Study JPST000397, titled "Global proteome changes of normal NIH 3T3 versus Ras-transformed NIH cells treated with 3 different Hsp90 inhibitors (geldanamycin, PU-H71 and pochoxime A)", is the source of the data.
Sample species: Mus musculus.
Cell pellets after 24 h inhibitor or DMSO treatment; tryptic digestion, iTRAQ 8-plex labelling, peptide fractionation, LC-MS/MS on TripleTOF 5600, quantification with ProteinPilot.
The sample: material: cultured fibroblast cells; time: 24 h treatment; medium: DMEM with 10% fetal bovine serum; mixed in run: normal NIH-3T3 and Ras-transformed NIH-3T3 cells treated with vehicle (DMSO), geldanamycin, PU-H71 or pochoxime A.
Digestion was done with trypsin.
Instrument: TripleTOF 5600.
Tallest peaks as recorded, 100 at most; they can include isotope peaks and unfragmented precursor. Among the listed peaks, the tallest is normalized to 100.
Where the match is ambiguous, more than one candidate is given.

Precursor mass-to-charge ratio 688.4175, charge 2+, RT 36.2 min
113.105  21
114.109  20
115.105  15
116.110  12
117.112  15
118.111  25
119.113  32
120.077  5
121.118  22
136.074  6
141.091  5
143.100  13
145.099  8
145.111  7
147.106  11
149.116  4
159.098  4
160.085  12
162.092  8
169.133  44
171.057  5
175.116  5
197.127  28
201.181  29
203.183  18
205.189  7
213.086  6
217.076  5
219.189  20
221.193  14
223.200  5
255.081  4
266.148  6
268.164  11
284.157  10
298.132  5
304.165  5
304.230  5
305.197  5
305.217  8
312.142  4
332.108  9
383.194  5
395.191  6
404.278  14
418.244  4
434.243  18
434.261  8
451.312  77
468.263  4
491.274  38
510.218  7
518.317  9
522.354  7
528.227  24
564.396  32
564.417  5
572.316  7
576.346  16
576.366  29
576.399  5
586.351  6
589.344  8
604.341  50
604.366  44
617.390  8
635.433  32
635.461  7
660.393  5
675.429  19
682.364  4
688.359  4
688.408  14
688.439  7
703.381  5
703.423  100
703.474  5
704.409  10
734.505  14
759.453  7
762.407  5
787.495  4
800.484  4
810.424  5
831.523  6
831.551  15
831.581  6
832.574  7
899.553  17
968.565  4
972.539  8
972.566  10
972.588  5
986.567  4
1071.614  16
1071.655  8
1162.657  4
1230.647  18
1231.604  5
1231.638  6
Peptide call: (+304.21)-VNVVAPGFIR (prob. 90%)
Modified residues: an iTRAQ 8-plex tag on the N-terminus
Precursor mass error: -6.2 ppm
Bond coverage: 6 of 9
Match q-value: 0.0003
Source protein: 3-oxoacyl-[acyl-carrier-protein] reductase (Cbr4, Q91VT4)
Position in protein: 172-181
Neutral mass: 1374.820 Da
Order not fixed by the main ion series: P6-I9
Matched peaks: 175.12: y1 +R; 589.34: y5; 660.39: y6 +A; 759.45: y7 +V; 972.57: y9 +NV; 404.28: b1 +(+304.21)-V; 518.32: b2 +N; 617.39: b3 +V; 787.50: b5 +VA; 418.24: y3-NH3; 572.32: y5-NH3; 1071.61: b8-NH3; 113.11: reporter; 114.11: reporter; 115.11: reporter; 116.11: reporter; 117.11: reporter; 118.11: reporter; 119.11: reporter; 121.12: reporter